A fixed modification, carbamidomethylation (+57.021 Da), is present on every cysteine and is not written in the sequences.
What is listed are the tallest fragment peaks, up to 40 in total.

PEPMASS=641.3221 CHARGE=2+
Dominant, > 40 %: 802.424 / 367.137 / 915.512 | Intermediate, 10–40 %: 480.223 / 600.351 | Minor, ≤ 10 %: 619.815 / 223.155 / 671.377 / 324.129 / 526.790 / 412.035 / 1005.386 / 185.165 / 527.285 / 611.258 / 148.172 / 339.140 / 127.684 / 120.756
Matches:
- (+43.01)-GEHIMAPSQLR, very likely
Chemical formula: C53H88N18O17S; Calculated monoisotopic mass: 1280.6296 Da; Precursor error: +0.1 ppm; Bonds covered: 5 of 10; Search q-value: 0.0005; Observed mass: 1280.630 Da; Residues whose order the peaks leave open: G1-E2, P7-R11
What each peak is: [(802.424, "y7"), (367.137, "b3"), (915.512, "y8"), (480.223, "b4"), (600.351, "y5"), (671.377, "y6"), (526.790, "y9++"), (611.258, "b5"), (339.140, "a3")]

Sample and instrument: Organisms in this study: Spodoptera frugiperda and Trichoplusia ni. The sample: strain: High Five; material: cells; extract: tryptic peptides, high pH reversed-phase prefractionated; method: MaxQuant Andromeda peak list, HCD FTMS. Digestion of the proteins employed trypsin. Charge deconvolution was applied to those fragments whose charge was readable.